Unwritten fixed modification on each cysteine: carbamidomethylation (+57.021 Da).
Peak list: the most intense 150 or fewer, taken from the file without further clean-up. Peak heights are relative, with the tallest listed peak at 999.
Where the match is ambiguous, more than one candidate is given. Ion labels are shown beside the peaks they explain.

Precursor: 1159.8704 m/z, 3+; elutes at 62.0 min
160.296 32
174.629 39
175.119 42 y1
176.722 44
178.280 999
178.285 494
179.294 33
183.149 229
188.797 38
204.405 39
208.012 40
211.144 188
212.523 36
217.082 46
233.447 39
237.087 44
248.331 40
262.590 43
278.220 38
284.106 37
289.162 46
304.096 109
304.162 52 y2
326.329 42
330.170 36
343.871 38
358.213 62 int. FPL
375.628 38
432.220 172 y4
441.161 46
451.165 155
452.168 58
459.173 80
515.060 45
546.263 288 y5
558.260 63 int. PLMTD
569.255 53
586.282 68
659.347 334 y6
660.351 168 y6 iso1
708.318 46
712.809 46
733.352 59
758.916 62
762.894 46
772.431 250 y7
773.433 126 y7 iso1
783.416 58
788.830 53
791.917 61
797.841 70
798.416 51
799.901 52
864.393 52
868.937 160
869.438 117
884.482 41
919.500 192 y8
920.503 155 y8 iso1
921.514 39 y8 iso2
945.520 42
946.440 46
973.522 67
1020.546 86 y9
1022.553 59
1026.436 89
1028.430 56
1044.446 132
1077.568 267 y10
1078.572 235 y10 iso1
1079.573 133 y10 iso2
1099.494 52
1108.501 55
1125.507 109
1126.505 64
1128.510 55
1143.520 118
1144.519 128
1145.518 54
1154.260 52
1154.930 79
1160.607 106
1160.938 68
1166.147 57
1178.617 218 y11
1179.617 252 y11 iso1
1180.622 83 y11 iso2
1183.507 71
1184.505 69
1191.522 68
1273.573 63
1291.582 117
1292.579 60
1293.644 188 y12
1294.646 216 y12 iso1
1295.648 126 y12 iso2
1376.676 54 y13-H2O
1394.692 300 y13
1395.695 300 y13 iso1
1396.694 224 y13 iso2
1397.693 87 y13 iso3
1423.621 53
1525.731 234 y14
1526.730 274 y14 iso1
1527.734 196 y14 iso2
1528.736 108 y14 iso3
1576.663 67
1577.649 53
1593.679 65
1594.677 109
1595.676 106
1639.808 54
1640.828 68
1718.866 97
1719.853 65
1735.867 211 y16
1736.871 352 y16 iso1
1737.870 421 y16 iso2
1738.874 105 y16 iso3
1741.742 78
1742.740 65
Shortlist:
1) ETGEVKEQEVFM[Oxidation]GDFPLMTDTGTFIINGAER: 0.99
Modifications: oxidation on M12 | Formula: C151H233N37O53S2 | Theoretical neutral mass: 3476.6116 Da | Precursor error: -6.4 ppm | Cleavages seen: 14 of 30 | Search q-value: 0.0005

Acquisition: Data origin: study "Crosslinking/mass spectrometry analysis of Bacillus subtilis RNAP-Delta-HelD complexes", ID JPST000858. Conditions of this sample: organism: Bacillus subtilis; material: purified RNA polymerase complex; genotype: RNAP from helD and rpoE (delta) deletion strain; treatment: none (RNAP alone); extract: SEC-enriched crosslinked peptides; fraction: SEC fraction 5. Digest: trypsin. The peptides were measured on Orbitrap Fusion Lumos.